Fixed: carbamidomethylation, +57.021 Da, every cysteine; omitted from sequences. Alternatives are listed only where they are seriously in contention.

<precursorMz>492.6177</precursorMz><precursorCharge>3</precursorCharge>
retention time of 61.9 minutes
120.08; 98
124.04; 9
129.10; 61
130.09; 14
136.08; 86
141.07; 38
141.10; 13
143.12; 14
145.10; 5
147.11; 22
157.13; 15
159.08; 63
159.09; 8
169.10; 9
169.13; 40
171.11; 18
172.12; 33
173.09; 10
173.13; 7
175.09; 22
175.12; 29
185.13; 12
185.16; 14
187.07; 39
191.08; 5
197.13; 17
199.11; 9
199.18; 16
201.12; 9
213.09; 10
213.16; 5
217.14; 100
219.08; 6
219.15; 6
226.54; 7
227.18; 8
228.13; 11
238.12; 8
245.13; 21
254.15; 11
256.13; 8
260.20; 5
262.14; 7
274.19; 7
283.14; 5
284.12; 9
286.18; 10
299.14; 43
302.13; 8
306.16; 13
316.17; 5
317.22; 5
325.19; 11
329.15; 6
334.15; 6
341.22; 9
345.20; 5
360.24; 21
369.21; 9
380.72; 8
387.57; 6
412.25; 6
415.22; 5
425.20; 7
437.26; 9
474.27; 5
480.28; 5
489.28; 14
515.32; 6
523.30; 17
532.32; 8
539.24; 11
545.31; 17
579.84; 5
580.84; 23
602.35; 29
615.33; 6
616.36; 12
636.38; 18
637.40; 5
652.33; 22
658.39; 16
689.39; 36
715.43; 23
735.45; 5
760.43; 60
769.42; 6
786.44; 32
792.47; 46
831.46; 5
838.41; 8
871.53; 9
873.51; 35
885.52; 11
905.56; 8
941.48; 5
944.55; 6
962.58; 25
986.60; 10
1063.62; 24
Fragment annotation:
| m/z | ion |
|---|---|
| 175.12 | y1 +R |
| 360.24 | y3 +GK |
| 523.30 | y4 +Y |
| 636.38 | y5 +L |
| 735.45 | y6 +V |
| 792.47 | y7 +G |
| 905.56 | y8 +I |
| 962.58 | y9 +G |
| 1063.62 | y10 +T |
| 532.32 | y10²⁺ |
| 580.84 | y11²⁺ +P |
| 387.57 | y11³⁺ |
| 616.36 | y12²⁺ +A |
| 245.13 | b2 +MI |
| 316.17 | b3 +A |
| 217.14 | a2 |
| 228.13 | internal GIG |
| 238.12 | internal PTG-H2O |
| 256.13 | internal PTG |
| 369.21 | internal PTGI |
| 136.08 | Y immonium |
What it could be:
1. MIAPTGIGVLYGKR 0.99
PTMs: none | Elemental formula: C67H114N18O17S | Theoretical neutral mass: 1474.8330 Da | Mass error: -1.2 ppm | Cleavages seen: 11 of 13

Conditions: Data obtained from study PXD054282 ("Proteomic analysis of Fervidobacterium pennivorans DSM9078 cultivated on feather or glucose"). The specimen is from Fervidobacterium pennivorans DSM 9078. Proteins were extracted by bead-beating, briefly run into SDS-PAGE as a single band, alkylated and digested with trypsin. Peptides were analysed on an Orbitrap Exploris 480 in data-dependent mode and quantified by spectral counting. Recorded for this sample: strain: DSM 9078; genome: CP003260. Digestion enzyme: trypsin. Acquisition was done on Orbitrap Exploris 480.